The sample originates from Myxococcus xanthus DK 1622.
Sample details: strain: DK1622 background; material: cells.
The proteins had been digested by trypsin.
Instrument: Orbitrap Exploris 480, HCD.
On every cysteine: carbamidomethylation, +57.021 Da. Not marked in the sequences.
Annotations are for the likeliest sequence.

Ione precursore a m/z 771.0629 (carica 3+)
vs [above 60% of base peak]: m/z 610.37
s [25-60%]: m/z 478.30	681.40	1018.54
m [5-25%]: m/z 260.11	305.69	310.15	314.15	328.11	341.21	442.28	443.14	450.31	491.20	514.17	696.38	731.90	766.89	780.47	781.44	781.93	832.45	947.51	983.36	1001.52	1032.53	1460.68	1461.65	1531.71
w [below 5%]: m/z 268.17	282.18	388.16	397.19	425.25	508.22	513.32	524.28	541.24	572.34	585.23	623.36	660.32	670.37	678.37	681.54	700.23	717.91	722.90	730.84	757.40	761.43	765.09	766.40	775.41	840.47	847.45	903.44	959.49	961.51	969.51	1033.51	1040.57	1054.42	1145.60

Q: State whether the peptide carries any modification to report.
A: Nope.

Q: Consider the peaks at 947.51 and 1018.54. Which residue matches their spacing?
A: They sit 71.03 apart, and that matches alanine (A) (residue mass 71.04).

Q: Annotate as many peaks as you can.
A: 610.37 -> y6, 681.40 -> y7, 1018.54 -> b10, 478.30 -> b5, 443.14 -> internal-PDDD, 305.69 -> y6++, 780.47 -> y8, 1531.71 -> b15, 442.28 -> y4, 514.17 -> internal-PDDDA, 1460.68 -> b14, 450.31 -> a5, 947.51 -> b9, 341.21 -> y7++, 328.11 -> internal-PDD, 761.43 -> b7, 513.32 -> y5, 541.24 -> internal-PWADA, 282.18 -> b3, 268.17 -> internal-VAP, 425.25 -> y4-NH3

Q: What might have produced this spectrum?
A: APLPVPWADAPDDDAVAPAPVAR (confidence 99%)

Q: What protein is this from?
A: Tetratricopeptide repeat protein (MXAN_1423, Q1DCE3), residues 387 to 409.

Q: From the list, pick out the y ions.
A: y4, y5, y6, y7 and y8.

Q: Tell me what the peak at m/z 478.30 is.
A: m/z 478.30, ion b5, the first 5 residues (APLPV), charge 1+.